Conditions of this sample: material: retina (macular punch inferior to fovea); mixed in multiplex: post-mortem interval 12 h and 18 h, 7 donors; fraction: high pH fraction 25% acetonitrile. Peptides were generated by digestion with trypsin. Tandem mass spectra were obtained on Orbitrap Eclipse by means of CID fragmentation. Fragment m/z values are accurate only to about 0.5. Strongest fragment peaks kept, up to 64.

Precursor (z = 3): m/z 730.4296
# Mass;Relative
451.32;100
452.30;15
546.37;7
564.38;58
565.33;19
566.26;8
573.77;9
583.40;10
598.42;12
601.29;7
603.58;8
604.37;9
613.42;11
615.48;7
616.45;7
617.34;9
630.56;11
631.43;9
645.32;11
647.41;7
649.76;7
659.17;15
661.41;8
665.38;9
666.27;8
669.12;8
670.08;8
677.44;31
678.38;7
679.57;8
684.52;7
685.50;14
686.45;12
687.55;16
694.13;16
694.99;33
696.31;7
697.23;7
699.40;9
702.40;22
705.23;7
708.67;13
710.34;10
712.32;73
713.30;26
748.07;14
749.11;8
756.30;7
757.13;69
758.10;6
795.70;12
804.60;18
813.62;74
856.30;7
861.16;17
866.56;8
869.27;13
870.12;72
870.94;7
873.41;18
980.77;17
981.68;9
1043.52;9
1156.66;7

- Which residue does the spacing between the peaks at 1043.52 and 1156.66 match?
  A difference of 113.14 is observed; it matches leucine or isoleucine (L/I), residue mass 113.08.

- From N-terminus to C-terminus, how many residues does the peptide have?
  The peptide is 17 residues long.

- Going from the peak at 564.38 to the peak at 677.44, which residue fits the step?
  A gap of 113.06 fits leucine or isoleucine (L/I), residue mass 113.08.

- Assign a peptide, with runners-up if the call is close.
  NLQTSTEVGLIEQVLLK[TMTpro]
P(correct): 0.99

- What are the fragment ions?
  451.32 -> y1; 452.30 -> y1+i; 546.37 -> y2-H2O; 564.38 -> y2; 565.33 -> y2+i; 617.34 -> a6; 630.56 -> y8^2; 645.32 -> b6; 659.17 -> y9^2; 677.44 -> y3; 678.38 -> y3+i; 708.67 -> y10^2; 748.07 -> b14-H2O^2; 756.30 -> b7-H2O; 757.13 -> b14^2; 804.60 -> b15-H2O^2; 813.62 -> b15^2; 861.16 -> b16-H2O^2; 870.12 -> b16^2; 873.41 -> b8; 1043.52 -> b10; 1156.66 -> b11

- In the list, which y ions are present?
  y1, y2, y3, y8, y9 and y10.

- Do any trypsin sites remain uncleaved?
  Missed sites: 0.

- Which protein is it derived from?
  Neurobeachin (NBEA, Q8NFP9), residues 150 to 166.

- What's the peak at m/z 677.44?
  m/z 677.44 is due to y3, that is, the last 3 residues (LLK), charge 1+.